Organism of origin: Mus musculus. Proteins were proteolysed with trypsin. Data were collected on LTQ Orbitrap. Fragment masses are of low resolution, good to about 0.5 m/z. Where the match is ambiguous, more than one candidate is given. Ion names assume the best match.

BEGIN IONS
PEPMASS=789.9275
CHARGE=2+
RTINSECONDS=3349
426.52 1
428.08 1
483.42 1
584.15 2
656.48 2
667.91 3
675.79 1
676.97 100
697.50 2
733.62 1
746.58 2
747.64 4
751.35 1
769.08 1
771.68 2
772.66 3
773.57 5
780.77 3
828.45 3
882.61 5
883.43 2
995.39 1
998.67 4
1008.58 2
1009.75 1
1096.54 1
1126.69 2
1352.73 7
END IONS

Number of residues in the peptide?
Its length is 15 residues.

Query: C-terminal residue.
Lysine, K.

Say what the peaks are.
y6 = 584.15 | y7 +L = 697.50 | y8 +M = 828.45 | y10 +GL = 998.67 | y11 +Q = 1126.69 | y13 +PE = 1352.73 | y13²⁺ = 676.97 | b8 = 882.61 | y13-H2O²⁺ = 667.91 | b8 13C = 883.43

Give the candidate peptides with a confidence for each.
ILPEQGLMLTGSADK(+6.02)
Probability correct: 99%

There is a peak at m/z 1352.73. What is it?
Ion: y13. m/z: 1352.73. Corresponds to the last 13 residues (PEQGLMLTGSADK), charge 1+.

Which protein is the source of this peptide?
Phospholipase A-2-activating protein (Plaa, P27612), residues 159 to 173.

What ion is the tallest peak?
The annotation at m/z 676.97 is y13²⁺, which stands for the last 13 residues (PEQGLMLTGSADK), charge 2+.